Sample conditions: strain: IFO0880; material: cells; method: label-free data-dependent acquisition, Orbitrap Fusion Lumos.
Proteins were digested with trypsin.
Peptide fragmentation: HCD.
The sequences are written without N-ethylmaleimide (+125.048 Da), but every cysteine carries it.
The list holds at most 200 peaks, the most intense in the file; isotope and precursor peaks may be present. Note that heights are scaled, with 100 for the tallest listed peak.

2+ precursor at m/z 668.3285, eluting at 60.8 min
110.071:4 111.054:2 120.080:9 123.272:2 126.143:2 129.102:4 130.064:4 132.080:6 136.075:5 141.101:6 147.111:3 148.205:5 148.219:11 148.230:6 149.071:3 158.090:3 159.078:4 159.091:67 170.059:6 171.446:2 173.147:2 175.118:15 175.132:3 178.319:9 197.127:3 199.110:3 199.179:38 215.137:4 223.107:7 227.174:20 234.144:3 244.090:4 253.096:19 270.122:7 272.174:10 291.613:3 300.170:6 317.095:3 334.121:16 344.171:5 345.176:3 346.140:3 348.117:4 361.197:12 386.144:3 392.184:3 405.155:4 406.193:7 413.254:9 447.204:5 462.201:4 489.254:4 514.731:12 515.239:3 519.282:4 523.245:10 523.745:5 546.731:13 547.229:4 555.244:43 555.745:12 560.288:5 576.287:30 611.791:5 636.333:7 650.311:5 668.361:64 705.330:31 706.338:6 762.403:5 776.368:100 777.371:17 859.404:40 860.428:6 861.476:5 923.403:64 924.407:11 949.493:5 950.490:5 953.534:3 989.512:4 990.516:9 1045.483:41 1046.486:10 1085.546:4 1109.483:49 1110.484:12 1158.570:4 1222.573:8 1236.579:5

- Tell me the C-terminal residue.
  Arginine, i.e. R.

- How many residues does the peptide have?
  Number of residues: 10.

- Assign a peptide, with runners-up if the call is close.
    ILWM(ox)AESQWR - very strong

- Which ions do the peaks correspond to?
  158.090 y1-NH3, 159.091 W immonium, 175.118 y1, 199.179 a2, 227.174 b2, 272.174 internal LW-CO, 300.170 internal LW, 334.121 internal WM(ox), 344.171 y2-NH3, 361.197 y2, 405.155 internal WM(ox)A, 413.254 b3, 447.204 internal LWM(ox), 462.201 y7 2+, 489.254 y3, 523.245 y8-CH4SO 2+, 523.745 y8-CH4SO 2+ isotope, 546.731 y8-NH3 2+, 547.229 y8-NH3 2+ isotope, 555.244 y8 2+, 555.745 y8 2+ isotope, 560.288 b4, 576.287 y4, 611.791 y9 2+, 705.330 y5, 706.338 y5 isotope, 776.368 y6, 777.371 y6 isotope, 859.404 y7-CH4SO, 923.403 y7, 924.407 y7 isotope, 1045.483 y8-CH4SO, 1046.486 y8-CH4SO isotope, 1109.483 y8, 1110.484 y8 isotope, 1158.570 y9-CH4SO, 1222.573 y9